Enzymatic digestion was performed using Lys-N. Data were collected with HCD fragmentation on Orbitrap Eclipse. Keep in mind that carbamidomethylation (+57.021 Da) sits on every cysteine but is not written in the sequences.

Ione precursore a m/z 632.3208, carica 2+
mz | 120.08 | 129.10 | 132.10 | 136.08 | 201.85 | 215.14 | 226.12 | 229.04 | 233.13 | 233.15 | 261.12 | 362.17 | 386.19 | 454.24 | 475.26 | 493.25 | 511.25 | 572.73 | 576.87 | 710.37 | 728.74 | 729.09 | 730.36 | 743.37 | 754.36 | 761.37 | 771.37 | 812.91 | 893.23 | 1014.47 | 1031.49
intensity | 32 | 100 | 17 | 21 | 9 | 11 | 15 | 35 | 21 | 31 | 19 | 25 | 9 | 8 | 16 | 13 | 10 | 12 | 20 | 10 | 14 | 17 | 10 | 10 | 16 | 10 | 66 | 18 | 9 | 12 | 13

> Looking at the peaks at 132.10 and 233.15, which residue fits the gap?
Observed difference: 101.05. Matching residue: threonine (T). Residue mass: 101.05.

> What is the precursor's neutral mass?
Applying (m/z − 1.00728) × 2 yields 1262.627 Da.

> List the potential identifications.
1) KNPNGPYPYTL, 0.99

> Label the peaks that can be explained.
{"132.10": "y1", "136.08": "imm. Y", "215.14": "y2-H2O", "226.12": "b2-NH3", "233.13": "int(PY-CO)", "233.15": "y2", "261.12": "int(PY)", "362.17": "int(PYT)", "386.19": "b7²⁺", "454.24": "b4", "475.26": "y4-H2O", "493.25": "b5-H2O", "511.25": "b5", "754.36": "b7-NH3", "771.37": "b7", "1014.47": "b9-NH3", "1031.49": "b9"}

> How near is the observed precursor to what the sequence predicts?
The computed m/z is 632.3220; the error is therefore -2.0 ppm.

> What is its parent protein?
Heterogeneous nuclear ribonucleoprotein L (HNRNPL, P14866), residues 568 to 578.

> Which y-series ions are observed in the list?
y1 and y2.